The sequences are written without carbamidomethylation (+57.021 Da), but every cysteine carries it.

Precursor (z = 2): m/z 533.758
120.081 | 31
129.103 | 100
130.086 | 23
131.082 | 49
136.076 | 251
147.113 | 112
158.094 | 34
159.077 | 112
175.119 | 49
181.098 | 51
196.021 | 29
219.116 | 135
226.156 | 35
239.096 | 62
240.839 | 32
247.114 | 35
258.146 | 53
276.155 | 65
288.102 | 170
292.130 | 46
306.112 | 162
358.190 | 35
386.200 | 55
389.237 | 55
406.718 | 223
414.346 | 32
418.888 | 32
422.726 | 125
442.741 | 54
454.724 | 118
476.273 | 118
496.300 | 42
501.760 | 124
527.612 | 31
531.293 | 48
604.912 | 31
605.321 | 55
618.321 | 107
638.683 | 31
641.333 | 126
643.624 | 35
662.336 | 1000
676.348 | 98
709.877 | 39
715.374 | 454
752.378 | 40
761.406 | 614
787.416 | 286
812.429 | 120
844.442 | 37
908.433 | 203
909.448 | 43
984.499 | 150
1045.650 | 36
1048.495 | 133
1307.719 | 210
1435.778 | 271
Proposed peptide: GTM[+15.9949]VGESIEK [99%]
Chemical formula: C43H75N11O18S | Matched intensity: 48% | Bond coverage: 8 of 9 | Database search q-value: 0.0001 | Protein match: unspecific monooxygenase (LOC113500158, A0A7E5W7Q5) | Position in protein: 275-284 | Protein's organism: Trichoplusia ni | Neutral mass: 1065.501 Da
Ion assignments: 662.336 -> y6, 761.406 -> y7, 908.433 -> y8, 288.102 -> b3-H2O, 306.112 -> b3, 422.726 -> y8-CH4SO++, 501.760 -> parent-CH4SO++, 476.273 -> y4, 454.724 -> y8++, 147.113 -> y1, 159.077 -> b2, 129.103 -> y1-H2O, 276.155 -> y2, 389.237 -> y3, 605.321 -> y5, 258.146 -> y2-H2O, 131.082 -> a2, 844.442 -> y8-CH4SO, 130.086 -> y1-NH3

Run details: Species in the dataset: Spodoptera frugiperda and Trichoplusia ni. Experimental condition: strain: High Five; material: cells; extract: tryptic peptides, high pH reversed-phase prefractionated; method: MaxQuant Andromeda peak list, HCD FTMS. Digestion was done with trypsin. Peaks come from MaxQuant's processed lists, in which most multiply charged fragments are given as 1+.